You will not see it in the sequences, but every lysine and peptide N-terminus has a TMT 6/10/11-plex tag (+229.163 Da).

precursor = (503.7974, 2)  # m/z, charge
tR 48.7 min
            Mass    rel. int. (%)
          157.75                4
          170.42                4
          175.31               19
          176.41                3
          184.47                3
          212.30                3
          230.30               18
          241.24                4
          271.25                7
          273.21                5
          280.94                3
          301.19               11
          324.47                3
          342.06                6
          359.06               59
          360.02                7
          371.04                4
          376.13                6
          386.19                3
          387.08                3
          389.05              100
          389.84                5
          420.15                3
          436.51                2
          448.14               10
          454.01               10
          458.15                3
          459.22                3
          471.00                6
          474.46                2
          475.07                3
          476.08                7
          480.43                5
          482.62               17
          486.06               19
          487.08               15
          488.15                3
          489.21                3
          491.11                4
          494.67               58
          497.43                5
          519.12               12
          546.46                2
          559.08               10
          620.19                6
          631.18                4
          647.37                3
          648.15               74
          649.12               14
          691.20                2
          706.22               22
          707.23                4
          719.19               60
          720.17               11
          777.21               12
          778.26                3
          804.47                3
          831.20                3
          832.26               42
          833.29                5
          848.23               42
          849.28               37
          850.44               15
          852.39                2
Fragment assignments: 359.06: y3, 559.08: y5, 706.22: y6, 301.19: b1, 448.14: b2, 519.12: b3, 648.15: b4, 719.19: b5, 832.26: b6, 342.06: y3-NH3, 420.15: a2, 491.11: a3, 620.19: a4, 691.20: a5, 494.67: p-H2O²⁺, 360.02: y3 isotope, 649.12: b4 isotope, 707.23: y6 isotope, 720.17: b5 isotope, 833.29: b6 isotope
Peptide: AFAEALR
Conf.: 0.98
Chemical formula: C43[13C]4H76N11[15N]O12 | Monoisotopic mass: 1005.5810 Da | Error: -0.8 ppm | Bonds covered: 6 of 6 | Neutral mass: 1005.580 Da

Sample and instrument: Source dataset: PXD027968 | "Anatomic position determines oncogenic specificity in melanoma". The sample material stems from Homo sapiens. The digest was prepared with trypsin. The peptide ions were fragmented by CID; the mass spectrometer was Orbitrap Fusion Lumos. Low-resolution MS/MS; allow 0.5 m/z on fragment masses.